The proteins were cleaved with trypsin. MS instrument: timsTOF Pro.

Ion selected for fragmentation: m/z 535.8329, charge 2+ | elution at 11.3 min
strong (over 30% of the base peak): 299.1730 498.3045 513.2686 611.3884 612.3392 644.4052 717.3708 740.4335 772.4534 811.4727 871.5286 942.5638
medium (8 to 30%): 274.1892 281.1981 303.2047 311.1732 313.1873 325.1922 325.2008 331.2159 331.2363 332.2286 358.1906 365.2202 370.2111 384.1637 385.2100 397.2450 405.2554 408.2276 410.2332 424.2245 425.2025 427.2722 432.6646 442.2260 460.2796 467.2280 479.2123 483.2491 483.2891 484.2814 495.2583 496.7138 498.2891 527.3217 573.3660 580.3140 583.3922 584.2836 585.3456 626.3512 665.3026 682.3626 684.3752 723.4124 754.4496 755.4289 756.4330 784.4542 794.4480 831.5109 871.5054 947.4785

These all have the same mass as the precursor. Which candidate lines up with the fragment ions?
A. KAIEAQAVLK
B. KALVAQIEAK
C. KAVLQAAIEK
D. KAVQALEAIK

D

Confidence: 0.99
Ion assignments: b3-18 = 281.1981 | int AVQ = 299.1730 | int QAL = 313.1873 | y3 = 331.2363 | int AVQA = 370.2111 | int ALEA = 385.2100 | b4-17 = 410.2332 | b4 = 427.2722 | y4 = 460.2796 | b5 = 498.3045 | precursor-17(2+) = 527.3217 | y5 = 573.3660 | a6 = 583.3922 | b6 = 611.3884 | y6 = 644.4052 | b7-17 = 723.4124 | b7 = 740.4335 | y7-18 = 754.4496 | y7-17 = 755.4289 | y7 = 772.4534 | b8-17 = 794.4480 | b8 = 811.4727 | y8 = 871.5286 | y9 = 942.5638